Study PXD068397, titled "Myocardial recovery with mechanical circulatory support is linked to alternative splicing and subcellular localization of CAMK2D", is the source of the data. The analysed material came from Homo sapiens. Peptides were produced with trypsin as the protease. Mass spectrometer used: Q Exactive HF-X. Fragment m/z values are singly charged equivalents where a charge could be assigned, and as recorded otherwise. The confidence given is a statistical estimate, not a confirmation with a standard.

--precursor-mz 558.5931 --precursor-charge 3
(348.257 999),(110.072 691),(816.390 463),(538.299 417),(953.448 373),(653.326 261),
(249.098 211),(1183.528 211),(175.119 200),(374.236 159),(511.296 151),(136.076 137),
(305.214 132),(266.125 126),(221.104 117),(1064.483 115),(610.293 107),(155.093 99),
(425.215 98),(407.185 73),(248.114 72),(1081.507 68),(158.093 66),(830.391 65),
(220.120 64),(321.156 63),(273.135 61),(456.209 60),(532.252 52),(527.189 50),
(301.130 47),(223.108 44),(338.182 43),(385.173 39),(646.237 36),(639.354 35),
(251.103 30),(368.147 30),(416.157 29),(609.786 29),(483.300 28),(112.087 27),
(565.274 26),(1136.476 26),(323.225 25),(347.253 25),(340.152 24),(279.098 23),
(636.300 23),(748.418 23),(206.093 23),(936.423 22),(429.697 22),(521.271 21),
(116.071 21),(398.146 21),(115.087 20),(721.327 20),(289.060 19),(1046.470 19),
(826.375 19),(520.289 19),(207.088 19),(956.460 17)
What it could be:
1. [TMTpro]-C[Trioxidation]HQHYDLSYR (prob. 90%)
Mods: a TMTpro tag on the N-terminus and trioxidation on C1; Mass error: -0.8 ppm; Cleavages seen: 9 of 9; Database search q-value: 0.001; Protein: Myomesin-1 (MYOM1, P52179); Location: 9-18; Protein's organism: Homo sapiens; Order taken from the database: none
Peak labels:
110.072	imm. H
816.390	y6
538.299	y4
953.448	y7
653.326	y5
175.119	y1
136.076	imm. Y
305.214	intact tag
266.125	internal HQ
1064.483	y8-NH3
425.215	y3
1081.507	y8
158.093	y1-NH3
321.156	y2-NH3
273.135	internal HY-CO
456.209	b1
532.252	y8-H2O²⁺
301.130	internal HY
223.108	internal SY-CO
338.182	y2
251.103	internal SY
416.157	internal HYD
609.786	y9²⁺
112.087	imm. R-NH3
565.274	a2
1136.476	b6
279.098	internal YD
636.300	y5-NH3
936.423	y7-NH3
429.697	b4²⁺
521.271	y4-NH3
721.327	b3
520.289	y4-H2O